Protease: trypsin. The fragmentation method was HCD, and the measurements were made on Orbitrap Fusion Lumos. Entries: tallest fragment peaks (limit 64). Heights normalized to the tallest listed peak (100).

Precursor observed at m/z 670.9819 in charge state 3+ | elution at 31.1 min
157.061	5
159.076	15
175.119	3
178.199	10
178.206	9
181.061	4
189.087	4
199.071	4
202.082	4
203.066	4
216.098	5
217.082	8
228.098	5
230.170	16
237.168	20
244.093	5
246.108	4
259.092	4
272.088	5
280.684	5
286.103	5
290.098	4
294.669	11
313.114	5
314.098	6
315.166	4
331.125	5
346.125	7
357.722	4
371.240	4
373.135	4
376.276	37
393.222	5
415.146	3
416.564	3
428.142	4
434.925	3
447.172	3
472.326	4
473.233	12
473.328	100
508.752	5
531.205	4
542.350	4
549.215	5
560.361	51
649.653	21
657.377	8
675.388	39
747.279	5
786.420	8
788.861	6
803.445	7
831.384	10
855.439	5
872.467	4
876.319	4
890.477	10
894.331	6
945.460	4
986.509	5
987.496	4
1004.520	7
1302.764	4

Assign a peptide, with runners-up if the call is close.
SASSDTSEELNSQDSPK(+229.16)
Certainty: 99%

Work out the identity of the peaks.
b2 (159.076); int. TS (189.087); int. DT-H2O (199.071); int. NS (202.082); int. SD (203.066); int. SQ (216.098); int. DT (217.082); b3-H2O (228.098); intact tag (230.170); y2 2+ (237.168); int. QD (244.093); b3 (246.108); int. EE (259.092); int. SSD-H2O (272.088); y3 2+ (280.684); int. SSD (290.098); int. SQD-H2O (313.114); int. LNS (315.166); int. SQD (331.125); int. SEE (346.125); y1 (376.276); y5-H2O 2+ (393.222); int. TSEE (447.172); y2 (473.328); b6-H2O (531.205); y3-H2O (542.350); b6 (549.215); y3 (560.361); y4-H2O (657.377); y4 (675.388); b8-H2O (747.279); y5-NH3 (786.420); y5 (803.445); y13-NH3 2+ (831.384); y6-H2O (872.467); b9-H2O (876.319); y6 (890.477); b9 (894.331); y7-H2O (986.509); y7-NH3 (987.496); y7 (1004.520)